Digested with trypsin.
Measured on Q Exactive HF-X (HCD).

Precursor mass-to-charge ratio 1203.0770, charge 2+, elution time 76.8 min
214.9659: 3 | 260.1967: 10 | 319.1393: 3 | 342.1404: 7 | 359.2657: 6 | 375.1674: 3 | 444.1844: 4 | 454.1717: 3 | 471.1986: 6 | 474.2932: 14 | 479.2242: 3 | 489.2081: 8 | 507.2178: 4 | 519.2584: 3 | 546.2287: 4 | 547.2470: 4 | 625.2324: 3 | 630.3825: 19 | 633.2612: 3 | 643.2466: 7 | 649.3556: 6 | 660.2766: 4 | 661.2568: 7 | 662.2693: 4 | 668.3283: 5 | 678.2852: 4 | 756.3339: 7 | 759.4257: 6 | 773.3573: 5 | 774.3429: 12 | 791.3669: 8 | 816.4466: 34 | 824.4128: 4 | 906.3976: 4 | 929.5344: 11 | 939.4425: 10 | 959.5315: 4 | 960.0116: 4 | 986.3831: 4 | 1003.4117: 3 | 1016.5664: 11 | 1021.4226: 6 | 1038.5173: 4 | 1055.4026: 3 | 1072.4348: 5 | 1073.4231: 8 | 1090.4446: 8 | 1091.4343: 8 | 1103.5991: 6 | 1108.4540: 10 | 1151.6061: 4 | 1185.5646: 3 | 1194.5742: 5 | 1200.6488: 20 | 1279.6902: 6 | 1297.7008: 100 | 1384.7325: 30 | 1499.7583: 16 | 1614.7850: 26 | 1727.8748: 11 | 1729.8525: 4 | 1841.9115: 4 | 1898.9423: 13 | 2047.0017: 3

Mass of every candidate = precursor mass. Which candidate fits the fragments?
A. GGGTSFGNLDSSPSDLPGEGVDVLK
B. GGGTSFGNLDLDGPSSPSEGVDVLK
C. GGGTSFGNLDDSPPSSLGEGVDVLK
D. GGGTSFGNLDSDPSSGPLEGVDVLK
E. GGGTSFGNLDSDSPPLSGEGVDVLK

Choice C, GGGTSFGNLDDSPPSSLGEGVDVLK. Matching the b and y ions to the spectrum gives 15 for A, 14 for B, 24 for C, 18 for D and 19 for E.

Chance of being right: 99%
Assigned peaks:
1297.7008,y13
816.4466,y8
1384.7325,y14
1614.7850,y16
1200.6488,y12
630.3825,y6
1499.7583,y15
474.2932,y4
1898.9423,y19
774.3429,b9-NH3
1727.8748,y17
1016.5664,y10
929.5344,y9
260.1967,y2
1108.4540,b12
1090.4446,b12-H2O
1091.4343,b12-NH3
489.2081,b6-H2O
791.3669,b9
661.2568,b8-NH3
342.1404,b5-H2O
1103.5991,y11
359.2657,y3
649.3556,y13++
1021.4226,b11
759.4257,y7
1279.6902,y13-H2O
1194.5742,prec-NH3++
773.3573,b9-H2O
546.2287,b7-H2O
906.3976,b10
660.2766,b8-H2O
507.2178,b6
1841.9115,y18
678.2852,b8
479.2242,a6
319.1393,int. FGN
1003.4117,b11-H2O